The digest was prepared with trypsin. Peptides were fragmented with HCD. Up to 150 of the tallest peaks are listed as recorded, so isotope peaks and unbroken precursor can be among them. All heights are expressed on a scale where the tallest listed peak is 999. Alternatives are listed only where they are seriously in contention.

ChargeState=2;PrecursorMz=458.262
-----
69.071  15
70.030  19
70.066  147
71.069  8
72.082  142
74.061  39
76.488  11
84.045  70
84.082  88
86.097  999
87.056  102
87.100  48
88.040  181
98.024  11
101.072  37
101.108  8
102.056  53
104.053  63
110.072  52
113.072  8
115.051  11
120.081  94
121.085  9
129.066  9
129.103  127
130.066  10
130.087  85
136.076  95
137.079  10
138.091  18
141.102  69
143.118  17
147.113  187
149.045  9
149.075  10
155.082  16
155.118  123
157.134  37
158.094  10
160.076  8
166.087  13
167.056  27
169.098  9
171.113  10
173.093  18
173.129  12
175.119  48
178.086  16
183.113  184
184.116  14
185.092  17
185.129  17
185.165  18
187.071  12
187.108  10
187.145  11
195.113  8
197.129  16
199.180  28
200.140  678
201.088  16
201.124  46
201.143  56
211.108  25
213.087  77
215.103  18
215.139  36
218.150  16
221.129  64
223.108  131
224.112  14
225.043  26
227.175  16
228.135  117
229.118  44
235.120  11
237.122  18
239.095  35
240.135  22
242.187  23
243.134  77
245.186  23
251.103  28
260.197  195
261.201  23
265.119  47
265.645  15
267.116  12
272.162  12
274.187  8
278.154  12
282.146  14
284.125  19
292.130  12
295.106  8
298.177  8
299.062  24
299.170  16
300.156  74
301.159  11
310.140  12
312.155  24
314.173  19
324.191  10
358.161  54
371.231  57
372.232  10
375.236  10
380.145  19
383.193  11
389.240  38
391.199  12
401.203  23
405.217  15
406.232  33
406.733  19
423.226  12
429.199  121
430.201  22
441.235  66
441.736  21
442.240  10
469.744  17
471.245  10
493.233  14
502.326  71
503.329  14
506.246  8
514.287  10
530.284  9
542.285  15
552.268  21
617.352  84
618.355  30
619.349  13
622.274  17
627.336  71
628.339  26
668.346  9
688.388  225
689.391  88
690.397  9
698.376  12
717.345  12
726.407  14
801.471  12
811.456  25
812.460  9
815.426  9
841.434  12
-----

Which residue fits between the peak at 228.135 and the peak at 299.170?
The interval measures 71.035 and matches alanine (A), residue mass 71.037.

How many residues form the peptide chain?
8 residues in total.

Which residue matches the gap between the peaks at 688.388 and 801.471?
A gap of 113.083 fits leucine or isoleucine (L/I), residue mass 113.084.

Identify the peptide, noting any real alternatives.
NLADLEIK
P(correct): 99%

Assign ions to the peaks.
imm. E-H2O at 84.045, imm. K-NH3 at 84.082, imm. L/I at 86.097, a1 at 87.056, imm. L/I M+1 at 87.100, imm. D at 88.040, imm. K at 101.108, imm. E at 102.056, y1-H2O at 129.103, y1-NH3 at 130.087, y1 at 147.113, internal LA-CO at 157.134, internal LA at 185.129, internal AD at 187.071, a2 at 200.140, internal DL-CO at 201.124, a2 M+1 at 201.143, b2-NH3 at 211.108, internal LE-CO at 215.139, b2 at 228.135, internal DL at 229.118, y2-H2O at 242.187, internal LE at 243.134, y2 at 260.197, y2 M+1 at 261.201, b3-NH3 at 282.146, b3 at 299.170, internal LAD at 300.156, internal LAD M+1 at 301.159, internal DLE at 358.161, y3-H2O at 371.231, y3-H2O M+1 at 372.232, y3 at 389.240, internal ADLE at 429.199, internal ADLE M+1 at 430.201, internal DLEI at 471.245, y4 at 502.326, y4 M+1 at 503.329, y5 at 617.352, y5 M+1 at 618.355, y6 at 688.388, y6 M+1 at 689.391, y6 M+2 at 690.397, y7 at 801.471

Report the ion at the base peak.
The peak at m/z 86.097 is the ion imm. L/I, which here means the immonium ion of leucine or isoleucine.

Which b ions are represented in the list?
b2 and b3.

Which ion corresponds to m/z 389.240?
m/z: 389.240 | Ion: y3 | Description: the last 3 residues (EIK), charge 1+